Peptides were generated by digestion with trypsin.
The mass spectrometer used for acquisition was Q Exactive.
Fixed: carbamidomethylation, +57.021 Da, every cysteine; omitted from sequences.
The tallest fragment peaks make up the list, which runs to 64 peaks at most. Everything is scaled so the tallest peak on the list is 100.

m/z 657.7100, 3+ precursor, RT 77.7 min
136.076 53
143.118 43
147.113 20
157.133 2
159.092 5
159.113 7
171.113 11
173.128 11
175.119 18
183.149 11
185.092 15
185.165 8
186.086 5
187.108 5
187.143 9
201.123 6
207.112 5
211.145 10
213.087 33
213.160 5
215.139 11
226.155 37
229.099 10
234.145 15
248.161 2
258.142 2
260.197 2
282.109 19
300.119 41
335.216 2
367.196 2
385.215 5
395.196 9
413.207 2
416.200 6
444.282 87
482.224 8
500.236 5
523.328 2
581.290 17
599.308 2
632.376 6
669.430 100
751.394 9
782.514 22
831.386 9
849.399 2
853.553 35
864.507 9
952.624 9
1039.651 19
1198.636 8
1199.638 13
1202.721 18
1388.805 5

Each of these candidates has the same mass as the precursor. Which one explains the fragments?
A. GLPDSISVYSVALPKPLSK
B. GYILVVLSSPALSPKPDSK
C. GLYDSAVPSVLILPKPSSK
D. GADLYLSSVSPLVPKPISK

Chosen: A (GLPDSISVYSVALPKPLSK).

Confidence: almost certain, 99%
Explained peaks:
669.43 → y6
444.28 → y4
136.08 → immonium Y
143.12 → a2
300.12 → int(PDS)
226.16 → int(PK)
853.55 → y8
213.09 → int(PD)
782.51 → y7
147.11 → y1
282.11 → int(PDS-H2O)
1039.65 → y10
1202.72 → y11
185.09 → int(PD-CO)
234.15 → y2
173.13 → int(SI-CO)
183.15 → int(LP-CO)
171.11 → b2
211.15 → int(LP)
751.39 → b8-H2O
952.62 → y9
159.11 → int(SV-CO)
201.12 → int(SI)
187.11 → int(SV)
500.24 → int(PDSIS)
1388.81 → y13
599.31 → int(PDSISV)
523.33 → int(PKPLS)
335.22 → y6²⁺